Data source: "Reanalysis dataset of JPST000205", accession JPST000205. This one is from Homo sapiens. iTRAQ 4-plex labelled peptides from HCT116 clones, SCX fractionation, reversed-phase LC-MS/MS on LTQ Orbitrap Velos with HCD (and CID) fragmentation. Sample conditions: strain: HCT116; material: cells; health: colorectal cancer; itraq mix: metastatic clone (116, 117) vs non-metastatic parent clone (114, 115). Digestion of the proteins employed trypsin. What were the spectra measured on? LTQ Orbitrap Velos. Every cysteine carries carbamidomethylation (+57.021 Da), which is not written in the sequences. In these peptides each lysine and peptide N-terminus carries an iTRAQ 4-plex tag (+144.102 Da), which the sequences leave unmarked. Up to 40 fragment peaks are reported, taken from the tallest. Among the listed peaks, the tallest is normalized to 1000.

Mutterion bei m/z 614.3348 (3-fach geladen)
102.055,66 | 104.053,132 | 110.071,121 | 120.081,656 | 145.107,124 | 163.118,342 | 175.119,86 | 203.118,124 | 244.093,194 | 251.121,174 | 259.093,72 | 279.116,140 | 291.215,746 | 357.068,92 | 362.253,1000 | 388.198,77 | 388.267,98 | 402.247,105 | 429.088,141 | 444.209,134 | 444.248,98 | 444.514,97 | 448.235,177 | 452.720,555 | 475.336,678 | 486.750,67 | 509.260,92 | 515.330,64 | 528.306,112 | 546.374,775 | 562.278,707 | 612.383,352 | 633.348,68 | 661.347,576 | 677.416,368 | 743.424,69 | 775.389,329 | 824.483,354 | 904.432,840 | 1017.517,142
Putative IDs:
- TAMNVNEIFMAIAK, probability 0.99
Mods: only the fixed ones
Elemental formula: C76[13C]6H137N19[15N]2O22S2
Error: -0.3 ppm
Bonds covered: 11 of 13
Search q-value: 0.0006
Protein match: Ras-related protein Rab-5C (RAB5C, P51148)
Residues: 167-180
Measured neutral mass: 1839.983 Da
Peak labels:
102.06	imm E
104.05	imm M
120.08	imm F
244.09	internal NE
251.12	internal FM-CO
279.12	internal FM
291.22	y1
362.25	y2
448.24	b3
475.34	y3
546.37	y4
562.28	b4
633.35	a5
661.35	b5
677.42	y5
775.39	b6
824.48	y6
904.43	b7
1017.52	b8